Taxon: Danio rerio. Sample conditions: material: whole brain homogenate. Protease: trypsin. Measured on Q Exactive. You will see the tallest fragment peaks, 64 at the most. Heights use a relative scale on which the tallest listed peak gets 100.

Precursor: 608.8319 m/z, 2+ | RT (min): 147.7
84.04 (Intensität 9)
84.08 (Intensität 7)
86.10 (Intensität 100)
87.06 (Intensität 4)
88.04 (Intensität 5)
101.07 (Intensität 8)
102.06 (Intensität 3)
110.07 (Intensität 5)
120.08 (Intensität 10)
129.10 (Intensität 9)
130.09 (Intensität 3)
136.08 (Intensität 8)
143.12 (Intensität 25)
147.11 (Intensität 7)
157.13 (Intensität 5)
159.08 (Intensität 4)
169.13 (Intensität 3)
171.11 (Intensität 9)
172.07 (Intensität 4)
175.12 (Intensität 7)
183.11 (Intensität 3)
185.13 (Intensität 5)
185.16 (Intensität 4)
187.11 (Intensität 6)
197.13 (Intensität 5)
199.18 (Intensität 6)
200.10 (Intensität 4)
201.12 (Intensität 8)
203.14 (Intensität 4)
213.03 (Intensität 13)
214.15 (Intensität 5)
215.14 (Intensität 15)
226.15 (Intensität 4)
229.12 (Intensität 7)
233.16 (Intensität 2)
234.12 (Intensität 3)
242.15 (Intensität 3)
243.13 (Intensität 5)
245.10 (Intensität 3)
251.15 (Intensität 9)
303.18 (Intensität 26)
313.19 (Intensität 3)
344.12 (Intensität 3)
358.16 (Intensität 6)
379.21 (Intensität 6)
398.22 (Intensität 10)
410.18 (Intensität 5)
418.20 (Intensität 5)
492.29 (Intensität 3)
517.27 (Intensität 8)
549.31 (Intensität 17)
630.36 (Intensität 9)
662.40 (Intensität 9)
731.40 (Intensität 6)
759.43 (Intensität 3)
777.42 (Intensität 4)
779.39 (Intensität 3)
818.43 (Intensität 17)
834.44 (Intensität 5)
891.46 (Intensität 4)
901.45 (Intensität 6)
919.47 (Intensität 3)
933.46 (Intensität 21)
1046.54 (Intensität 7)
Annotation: 84.04 (immonium Q-NH3), 86.10 (immonium L/I), 88.04 (immonium D), 101.07 (immonium Q), 143.12 (a2), 171.11 (b2), 175.12 (y1), 197.13 (TL-H2O internal), 201.12 (ID-CO internal), 215.14 (TL internal), 229.12 (ID internal), 303.18 (y2), 418.20 (y3), 517.27 (y4), 630.36 (y5), 731.40 (y6), 818.43 (y7), 933.46 (y8), 1046.54 (y9)
Leading candidate: GIIDSTLVDQR
How sure: firm, 99%
Chemical formula: C51H89N15O19 | Precursor mass error: +2.7 ppm | Share of listed intensity explained: 55% | Backbone bonds with an ion: 9 of 10 | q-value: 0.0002 | Protein match: Plasma membrane calcium-transporting ATPase 2 isoform X1 (atp2b2, A0AC58GQM3) | Species: Danio rerio | Neutral mass: 1215.649 Da